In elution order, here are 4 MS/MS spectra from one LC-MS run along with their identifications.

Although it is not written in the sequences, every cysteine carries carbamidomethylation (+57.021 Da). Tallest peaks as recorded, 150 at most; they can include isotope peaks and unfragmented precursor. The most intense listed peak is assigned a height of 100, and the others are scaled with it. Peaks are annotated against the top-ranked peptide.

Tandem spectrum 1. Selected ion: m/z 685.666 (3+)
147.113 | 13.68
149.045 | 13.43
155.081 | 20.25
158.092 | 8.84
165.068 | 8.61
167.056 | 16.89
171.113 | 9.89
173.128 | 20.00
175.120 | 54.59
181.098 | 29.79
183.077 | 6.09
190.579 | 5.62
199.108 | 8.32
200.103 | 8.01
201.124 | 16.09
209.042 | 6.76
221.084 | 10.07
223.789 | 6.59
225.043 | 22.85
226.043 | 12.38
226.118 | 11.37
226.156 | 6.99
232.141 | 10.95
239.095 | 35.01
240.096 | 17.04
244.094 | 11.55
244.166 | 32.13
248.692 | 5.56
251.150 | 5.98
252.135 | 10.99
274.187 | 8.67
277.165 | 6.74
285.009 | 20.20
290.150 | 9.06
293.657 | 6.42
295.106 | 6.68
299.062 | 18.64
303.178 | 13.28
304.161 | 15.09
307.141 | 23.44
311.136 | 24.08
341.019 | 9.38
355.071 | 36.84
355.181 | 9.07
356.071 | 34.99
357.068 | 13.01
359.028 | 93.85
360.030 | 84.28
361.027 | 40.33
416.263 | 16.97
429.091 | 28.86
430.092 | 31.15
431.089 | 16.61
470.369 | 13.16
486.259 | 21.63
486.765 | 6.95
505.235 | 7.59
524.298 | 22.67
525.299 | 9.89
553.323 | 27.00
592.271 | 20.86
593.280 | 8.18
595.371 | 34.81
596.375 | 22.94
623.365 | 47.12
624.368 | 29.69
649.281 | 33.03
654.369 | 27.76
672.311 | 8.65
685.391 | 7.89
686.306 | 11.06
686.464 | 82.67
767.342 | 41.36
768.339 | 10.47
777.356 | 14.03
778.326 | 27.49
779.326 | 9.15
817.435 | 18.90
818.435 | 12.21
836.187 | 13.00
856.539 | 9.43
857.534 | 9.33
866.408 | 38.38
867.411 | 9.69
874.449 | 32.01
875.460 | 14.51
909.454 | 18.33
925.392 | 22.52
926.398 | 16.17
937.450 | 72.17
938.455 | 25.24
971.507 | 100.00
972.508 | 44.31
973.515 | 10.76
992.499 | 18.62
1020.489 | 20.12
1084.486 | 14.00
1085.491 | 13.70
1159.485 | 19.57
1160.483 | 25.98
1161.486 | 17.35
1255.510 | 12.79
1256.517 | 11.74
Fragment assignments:
| m/z | ion |
|---|---|
| 971.51 | y8 |
| 937.45 | b9 |
| 175.12 | y1 |
| 972.51 | y8 isotope |
| 767.34 | b7 |
| 866.41 | b8 |
| 874.45 | y7 |
| 654.37 | y5 |
| 553.32 | y4 |
| 938.46 | b9 isotope |
| 311.14 | b3 |
| 486.26 | y8 2+ |
| 155.08 | a2 |
| 1020.49 | b10-CH4SO |
| 817.44 | y6 |
| 909.45 | a9 |
| 416.26 | y3 |
| 875.46 | y7 isotope |
| 1084.49 | b10 |
| 1085.49 | b10 isotope |
| 303.18 | y2 |
| 818.44 | y6 isotope |
| 973.52 | y8 2nd isotope |
| 768.34 | b7 isotope |
| 867.41 | b8 isotope |
| 158.09 | y1-NH3 |
| 165.07 | b2-H2O |
| 486.77 | y8 2+ isotope |
| 277.17 | y4 2+ |
| 183.08 | b2 |
Putative peptide: (-17.03)-QAQANRDVAM(+15.99)PGYTHLQR (confidence 99%)
Cleavages seen: 13 of 17 | Source protein: Argininosuccinate lyase (argH, A0A0K2G7A4) | Position in protein: 154-171 | Neutral mass: 2053.976 Da
Likely interfering peptide: LSDQFESEEER (2+), giving b2 201.12, y2 304.16, y5 649.28, y6 778.33, y7 925.39, y10 1255.51

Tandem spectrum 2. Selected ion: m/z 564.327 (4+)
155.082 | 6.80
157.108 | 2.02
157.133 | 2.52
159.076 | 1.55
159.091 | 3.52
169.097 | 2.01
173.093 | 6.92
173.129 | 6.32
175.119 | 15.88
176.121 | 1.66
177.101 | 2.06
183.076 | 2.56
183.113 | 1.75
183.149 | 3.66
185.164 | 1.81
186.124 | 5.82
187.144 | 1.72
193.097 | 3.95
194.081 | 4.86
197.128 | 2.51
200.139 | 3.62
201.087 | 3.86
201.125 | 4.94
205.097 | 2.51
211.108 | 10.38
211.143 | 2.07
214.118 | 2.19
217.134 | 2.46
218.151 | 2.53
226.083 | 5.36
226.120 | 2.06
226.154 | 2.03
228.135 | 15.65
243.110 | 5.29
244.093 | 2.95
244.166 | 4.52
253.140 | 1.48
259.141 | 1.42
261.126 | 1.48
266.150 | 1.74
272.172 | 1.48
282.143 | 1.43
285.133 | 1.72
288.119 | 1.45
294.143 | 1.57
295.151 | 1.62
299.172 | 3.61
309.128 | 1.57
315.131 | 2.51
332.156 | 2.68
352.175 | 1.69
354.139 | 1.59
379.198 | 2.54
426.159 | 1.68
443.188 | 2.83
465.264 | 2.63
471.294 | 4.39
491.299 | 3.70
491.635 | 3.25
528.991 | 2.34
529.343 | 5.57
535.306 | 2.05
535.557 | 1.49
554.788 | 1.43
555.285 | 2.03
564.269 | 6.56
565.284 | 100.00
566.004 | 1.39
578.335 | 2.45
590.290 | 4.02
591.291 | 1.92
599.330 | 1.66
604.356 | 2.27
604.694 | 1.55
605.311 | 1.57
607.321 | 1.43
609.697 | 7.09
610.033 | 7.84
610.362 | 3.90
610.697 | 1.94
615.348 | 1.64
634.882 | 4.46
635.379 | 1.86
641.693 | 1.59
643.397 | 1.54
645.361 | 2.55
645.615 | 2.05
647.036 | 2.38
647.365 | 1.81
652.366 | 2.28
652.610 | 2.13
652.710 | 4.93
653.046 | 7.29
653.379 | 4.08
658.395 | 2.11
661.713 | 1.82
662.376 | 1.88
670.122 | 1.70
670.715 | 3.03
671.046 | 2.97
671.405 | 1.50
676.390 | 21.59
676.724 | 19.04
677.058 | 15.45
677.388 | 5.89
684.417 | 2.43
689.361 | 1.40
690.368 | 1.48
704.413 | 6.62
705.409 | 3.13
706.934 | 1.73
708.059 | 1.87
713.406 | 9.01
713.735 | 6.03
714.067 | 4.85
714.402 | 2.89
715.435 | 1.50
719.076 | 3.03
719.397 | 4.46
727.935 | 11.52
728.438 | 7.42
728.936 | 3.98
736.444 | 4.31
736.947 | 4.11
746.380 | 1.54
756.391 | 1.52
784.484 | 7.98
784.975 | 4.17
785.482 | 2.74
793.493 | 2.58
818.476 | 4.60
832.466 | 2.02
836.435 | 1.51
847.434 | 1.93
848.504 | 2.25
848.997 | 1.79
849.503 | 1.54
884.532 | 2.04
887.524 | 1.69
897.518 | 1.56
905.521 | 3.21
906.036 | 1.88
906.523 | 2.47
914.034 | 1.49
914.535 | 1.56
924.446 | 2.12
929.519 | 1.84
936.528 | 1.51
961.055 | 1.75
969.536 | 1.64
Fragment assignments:
| m/z | ion |
|---|---|
| 676.39 | y18 3+ |
| 676.72 | y18 3+ isotope |
| 175.12 | y1 |
| 228.14 | b2 |
| 677.06 | y18 3+ 2nd isotope |
| 727.94 | y13-NH3 2+ |
| 211.11 | b2-NH3 |
| 610.03 | y16 3+ isotope |
| 728.44 | y13-NH3 2+ isotope |
| 653.05 | y17 3+ isotope |
| 609.70 | y16 3+ |
| 704.41 | y6 |
| 677.39 | y18 3+ 3rd isotope |
| 186.12 | y3-H2O 2+ |
| 652.71 | y17 3+ |
| 634.88 | y11-NH3 2+ |
| 736.44 | y13 2+ |
| 736.95 | y13 2+ isotope |
| 653.38 | y17 3+ 2nd isotope |
| 728.94 | y13-NH3 2+ 2nd isotope |
| 610.36 | y16 3+ 2nd isotope |
| 491.30 | y13 3+ |
| 200.14 | a2 |
| 299.17 | b3 |
| 491.64 | y13 3+ isotope |
| 905.52 | y16-NH3 2+ |
| 719.08 | y19 3+ |
| 443.19 | int QAEN |
| 315.13 | int AEN |
| 684.42 | y12-NH3 2+ |
| 528.99 | y14 3+ |
| 848.50 | y15-NH3 2+ |
| 157.11 | y1-H2O |
| 610.70 | y16 3+ 3rd isotope |
| 635.38 | y11-NH3 2+ isotope |
| 176.12 | y1 isotope |
| 914.54 | y16 2+ isotope |
| 643.40 | y11 2+ |
| 914.03 | y16 2+ |
| 282.14 | b3-NH3 |
| 259.14 | y2-NH3 |
Putative peptide: VQAENQLSVLVGRRPFAITR (confidence 90%)
Cleavages seen: 9 of 19 | Source protein: RND efflux system, outer membrane factor lipoprotein (ttgC, A0A0K2G6B8) | Position in protein: 243-262 | Neutral mass: 2253.279 Da

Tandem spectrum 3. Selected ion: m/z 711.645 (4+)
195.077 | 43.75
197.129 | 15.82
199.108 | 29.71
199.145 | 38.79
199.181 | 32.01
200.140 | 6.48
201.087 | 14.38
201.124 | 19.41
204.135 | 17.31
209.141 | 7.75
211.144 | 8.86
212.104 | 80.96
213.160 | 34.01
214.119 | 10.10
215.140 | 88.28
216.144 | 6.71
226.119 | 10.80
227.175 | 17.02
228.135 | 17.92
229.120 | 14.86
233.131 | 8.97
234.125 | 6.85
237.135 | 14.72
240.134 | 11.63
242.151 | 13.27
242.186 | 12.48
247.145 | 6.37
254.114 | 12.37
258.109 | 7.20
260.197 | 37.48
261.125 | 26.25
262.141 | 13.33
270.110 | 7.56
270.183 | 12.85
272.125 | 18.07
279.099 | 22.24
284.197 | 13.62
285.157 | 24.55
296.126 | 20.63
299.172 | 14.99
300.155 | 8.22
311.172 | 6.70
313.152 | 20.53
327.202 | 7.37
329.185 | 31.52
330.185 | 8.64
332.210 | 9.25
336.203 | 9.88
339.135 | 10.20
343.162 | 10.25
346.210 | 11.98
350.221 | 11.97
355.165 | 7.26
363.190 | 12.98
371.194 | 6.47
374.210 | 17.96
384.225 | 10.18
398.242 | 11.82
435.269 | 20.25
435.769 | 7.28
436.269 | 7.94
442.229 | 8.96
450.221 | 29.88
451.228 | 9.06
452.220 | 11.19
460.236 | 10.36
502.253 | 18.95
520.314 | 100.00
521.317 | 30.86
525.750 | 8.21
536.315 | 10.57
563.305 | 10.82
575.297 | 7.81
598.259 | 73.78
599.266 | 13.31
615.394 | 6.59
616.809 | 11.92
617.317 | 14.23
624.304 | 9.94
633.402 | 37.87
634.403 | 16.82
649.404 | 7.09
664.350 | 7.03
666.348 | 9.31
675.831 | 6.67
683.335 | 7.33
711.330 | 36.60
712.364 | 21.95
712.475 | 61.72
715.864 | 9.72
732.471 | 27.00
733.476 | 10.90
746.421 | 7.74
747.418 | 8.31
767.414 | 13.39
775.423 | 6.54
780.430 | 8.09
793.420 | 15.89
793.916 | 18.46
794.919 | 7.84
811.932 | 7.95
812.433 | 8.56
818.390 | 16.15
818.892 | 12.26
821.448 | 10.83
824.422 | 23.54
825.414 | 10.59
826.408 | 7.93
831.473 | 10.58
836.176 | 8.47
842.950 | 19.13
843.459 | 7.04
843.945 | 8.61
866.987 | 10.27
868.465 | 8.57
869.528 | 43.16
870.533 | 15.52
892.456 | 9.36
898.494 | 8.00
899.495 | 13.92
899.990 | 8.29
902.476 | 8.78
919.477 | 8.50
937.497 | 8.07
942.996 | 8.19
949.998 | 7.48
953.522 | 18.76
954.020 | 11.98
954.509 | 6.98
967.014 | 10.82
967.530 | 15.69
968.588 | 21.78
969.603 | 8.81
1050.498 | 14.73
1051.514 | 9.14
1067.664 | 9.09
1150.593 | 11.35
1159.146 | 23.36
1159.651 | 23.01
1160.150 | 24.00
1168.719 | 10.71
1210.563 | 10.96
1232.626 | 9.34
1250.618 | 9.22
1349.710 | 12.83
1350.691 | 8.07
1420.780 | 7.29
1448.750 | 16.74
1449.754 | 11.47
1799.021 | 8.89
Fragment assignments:
| m/z | ion |
|---|---|
| 520.31 | y4 |
| 215.14 | b2 |
| 212.10 | int PGG |
| 869.53 | y7 |
| 633.40 | y5 |
| 260.20 | y2 |
| 329.19 | b3 |
| 521.32 | y4 isotope |
| 732.47 | y6 |
| 1160.15 | y21 2+ 2nd isotope |
| 1159.15 | y21 2+ |
| 1159.65 | y21 2+ isotope |
| 968.59 | y8 |
| 313.15 | int NPT |
| 435.27 | y7 2+ |
| 374.21 | int LPY |
| 634.40 | y5 isotope |
| 197.13 | b2-H2O |
| 870.53 | y7 isotope |
| 242.19 | y2-H2O |
| 350.22 | int HVL |
| 733.48 | y6 isotope |
| 1168.72 | y10 |
| 336.20 | int VVH |
| 1067.66 | y9 |
| 330.19 | b3 isotope |
| 436.27 | y7 2+ 2nd isotope |
| 270.11 | int GPD |
| 435.77 | y7 2+ isotope |
| 216.14 | b2 isotope |
| 311.17 | b3-H2O |
| 775.42 | b22 3+ |
Putative peptide: TINPTPGGPDREPLMVTVVHVLPYLK (confidence 90%)
Cleavages seen: 11 of 25 | Source protein: Putative Universal stress protein UspA (NITMOv2_3819, A0A0K2GH77) | Position in protein: 175-200 | Neutral mass: 2842.551 Da

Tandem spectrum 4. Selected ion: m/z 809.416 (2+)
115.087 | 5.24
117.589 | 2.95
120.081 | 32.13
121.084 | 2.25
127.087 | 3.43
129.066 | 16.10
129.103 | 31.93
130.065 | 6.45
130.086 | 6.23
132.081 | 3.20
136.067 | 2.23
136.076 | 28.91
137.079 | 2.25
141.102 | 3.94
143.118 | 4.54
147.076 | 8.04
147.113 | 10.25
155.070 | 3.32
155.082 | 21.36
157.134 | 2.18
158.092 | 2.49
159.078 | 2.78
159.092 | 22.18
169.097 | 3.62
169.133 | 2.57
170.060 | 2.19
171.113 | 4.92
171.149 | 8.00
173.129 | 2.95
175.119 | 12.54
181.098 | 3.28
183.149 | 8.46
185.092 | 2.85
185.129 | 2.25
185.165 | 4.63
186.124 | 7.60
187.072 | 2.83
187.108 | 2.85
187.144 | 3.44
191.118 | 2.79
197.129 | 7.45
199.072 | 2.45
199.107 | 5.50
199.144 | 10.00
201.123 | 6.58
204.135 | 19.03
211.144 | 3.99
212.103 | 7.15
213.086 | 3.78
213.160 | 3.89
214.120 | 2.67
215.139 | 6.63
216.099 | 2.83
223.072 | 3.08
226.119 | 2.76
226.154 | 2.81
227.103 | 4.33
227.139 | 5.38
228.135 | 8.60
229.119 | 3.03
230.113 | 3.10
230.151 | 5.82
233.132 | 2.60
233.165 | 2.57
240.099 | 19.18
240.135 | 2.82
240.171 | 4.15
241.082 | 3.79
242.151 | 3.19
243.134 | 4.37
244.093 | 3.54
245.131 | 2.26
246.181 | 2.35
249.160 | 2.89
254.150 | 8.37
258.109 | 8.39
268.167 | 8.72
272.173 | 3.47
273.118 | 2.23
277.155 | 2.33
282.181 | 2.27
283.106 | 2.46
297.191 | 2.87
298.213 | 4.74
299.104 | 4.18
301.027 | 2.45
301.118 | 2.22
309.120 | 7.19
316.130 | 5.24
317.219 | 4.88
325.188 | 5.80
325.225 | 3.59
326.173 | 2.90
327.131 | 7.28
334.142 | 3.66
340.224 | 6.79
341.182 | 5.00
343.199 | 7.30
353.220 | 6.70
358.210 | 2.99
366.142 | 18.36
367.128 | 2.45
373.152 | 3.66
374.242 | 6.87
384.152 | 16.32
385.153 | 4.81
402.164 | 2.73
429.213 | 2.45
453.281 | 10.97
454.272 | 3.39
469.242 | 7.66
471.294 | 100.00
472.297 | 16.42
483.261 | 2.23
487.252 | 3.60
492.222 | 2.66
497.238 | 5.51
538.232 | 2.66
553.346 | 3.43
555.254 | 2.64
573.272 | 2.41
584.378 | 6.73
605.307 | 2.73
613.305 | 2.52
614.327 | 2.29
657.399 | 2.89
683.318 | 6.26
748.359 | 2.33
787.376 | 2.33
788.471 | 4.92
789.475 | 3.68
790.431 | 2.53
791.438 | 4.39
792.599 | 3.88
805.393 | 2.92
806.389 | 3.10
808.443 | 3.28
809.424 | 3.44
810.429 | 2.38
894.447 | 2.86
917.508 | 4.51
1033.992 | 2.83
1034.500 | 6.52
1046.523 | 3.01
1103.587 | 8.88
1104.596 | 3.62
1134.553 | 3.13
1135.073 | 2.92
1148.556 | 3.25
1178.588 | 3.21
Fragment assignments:
| m/z | ion |
|---|---|
| 471.29 | y5 |
| 120.08 | Imm-F |
| 129.10 | y1-H2O |
| 159.09 | Imm-W |
| 240.10 | b2-H2O |
| 204.14 | y2 |
| 472.30 | y5 isotope |
| 384.15 | b4-H2O |
| 147.11 | y1 |
| 1103.59 | y10 |
| 268.17 | int IPG |
| 228.14 | int GIG |
| 258.11 | b2 |
| 186.12 | y2-H2O |
| 327.13 | b3-H2O |
| 374.24 | y4 |
| 584.38 | y6 |
| 683.32 | b6-H2O |
| 130.09 | y1-NH3 |
| 325.19 | int PGIG |
| 497.24 | b5-H2O |
| 316.13 | int EGF-H2O |
| 788.47 | y8 |
| 317.22 | y3 |
| 385.15 | b4-H2O isotope |
| 917.51 | y9 |
| 241.08 | b2-NH3 |
| 789.48 | y8 isotope |
| 334.14 | int EGF |
| 373.15 | int WEG |
| 1104.60 | y10 isotope |
| 809.42 | precursor 2+ |
| 454.27 | y5-NH3 |
| 230.11 | a2 |
| 358.21 | int FIP |
| 187.11 | y2-NH3 |
| 402.16 | b4 |
| 429.21 | int IWE |
| 121.08 | Imm-F isotope |
| 273.12 | int QSG |
Putative peptide: EQSGIWEGFIPGIGK (confidence 99%)
Cleavages seen: 11 of 14 | Source protein: 1,4-alpha-glucan branching enzyme GlgB (glgB, A0A0K2GH17) | Position in protein: 82-96 | Neutral mass: 1616.817 Da

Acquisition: The sample was obtained from Nitrospira moscoviensis. Conditions of this sample: strain: M-1; genome: NZ_CP011801.1; material: cells; medium: NOB mineral salts medium with nitrite; setting: membrane bioreactor, steady state; extract: membrane protein fraction (DDM solubilised). The peptides result from digestion with trypsin. Which instrument? Q Exactive.